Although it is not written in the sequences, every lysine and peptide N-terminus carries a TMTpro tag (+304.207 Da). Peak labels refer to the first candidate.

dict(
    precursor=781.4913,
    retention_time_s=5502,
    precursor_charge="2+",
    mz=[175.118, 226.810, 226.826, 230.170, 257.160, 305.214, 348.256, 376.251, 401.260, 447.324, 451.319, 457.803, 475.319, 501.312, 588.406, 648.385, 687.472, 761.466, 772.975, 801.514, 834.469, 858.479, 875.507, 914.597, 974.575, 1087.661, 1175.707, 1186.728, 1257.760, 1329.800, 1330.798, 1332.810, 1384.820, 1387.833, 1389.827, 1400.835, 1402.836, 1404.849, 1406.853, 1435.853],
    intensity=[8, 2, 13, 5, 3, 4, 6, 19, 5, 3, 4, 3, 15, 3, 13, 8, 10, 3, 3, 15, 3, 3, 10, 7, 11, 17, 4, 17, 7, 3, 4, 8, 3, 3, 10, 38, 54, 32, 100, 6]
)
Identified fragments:
mz,ion
376.251,b(1)
1186.728,y(11)
1087.661,y(10)
801.514,b(5)
475.319,b(2)
588.406,b(3)
974.575,y(9)
875.507,y(8)
687.472,b(4)
175.118,y(1)
648.385,y(6)
914.597,b(6)
348.256,a(1)
1175.707,b(9)
305.214,tag ion
501.312,y(5)
858.479,y(8)-17
761.466,y(7)
772.975,prec-17^2
257.160,y(2)-17
447.324,a(2)
Candidate: AVLVNIFGGIVR
Probability correct: 99%
Mods: only the fixed ones
Molecular formula: C67[13C]7H125N17[15N]2O17
Share of listed intensity explained: 38%
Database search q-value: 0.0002
Neutral mass: 1560.968 Da
Order not fixed by the main ion series: I10-V11

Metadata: Enzymatic digestion was performed using trypsin. Spectra from Orbitrap Fusion Lumos.